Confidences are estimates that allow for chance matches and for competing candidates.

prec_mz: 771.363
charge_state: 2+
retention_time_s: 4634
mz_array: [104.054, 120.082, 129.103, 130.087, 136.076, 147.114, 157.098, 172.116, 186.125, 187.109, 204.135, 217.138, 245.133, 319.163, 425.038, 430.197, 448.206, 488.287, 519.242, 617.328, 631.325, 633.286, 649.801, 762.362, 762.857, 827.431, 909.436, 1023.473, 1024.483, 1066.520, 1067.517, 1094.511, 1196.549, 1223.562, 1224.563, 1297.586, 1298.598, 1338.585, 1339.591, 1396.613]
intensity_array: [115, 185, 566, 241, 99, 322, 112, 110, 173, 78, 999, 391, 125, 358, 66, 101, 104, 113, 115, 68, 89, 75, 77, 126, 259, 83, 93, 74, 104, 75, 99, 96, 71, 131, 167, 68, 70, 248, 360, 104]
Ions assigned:
- 147.114: y1+
- 204.135: y2+
- 319.163: y3+
- 448.206: y4+
- 519.242: y5+
- 633.286: y6+
- 1196.549: y10+
- 1297.586: y11+
- 245.133: b2+
- 631.325: b5+
- 762.362: b6+
- 909.436: b7+
- 1023.473: b8+
- 1094.511: b9+
- 1223.562: b10+
- 1338.585: b11+
- 129.103: y1-H2O+
- 130.087: y1-NH3+
- 186.125: y2-H2O+
- 187.109: y2-NH3+
- 430.197: y4-H2O+
- 217.138: a2+
- 1066.520: a9+
- 104.054: Imm-M
- 120.082: Imm-F
- 1067.517: a9+ M+1
- 1224.563: b10+ M+1
- 1298.598: y11+ M+1
- 1339.591: b11+ M+1
Matches:
- MLTERMFNAEN(deam)GK - firm, 99%
Modifications: deamidation on N11; Matched intensity: 83%; Backbone bonds with an ion: 10 of 12; Protein match: Transaldolase (TALDO1, P37837); Protein positions: 325-337; Taxon: Homo sapiens; Measured neutral mass: 1540.711 Da

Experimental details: The sample under study is from Homo sapiens. Experimental condition: method: Q Exactive, LC-MS/MS. Protease for the digest: trypsin. Fragmentation = HCD.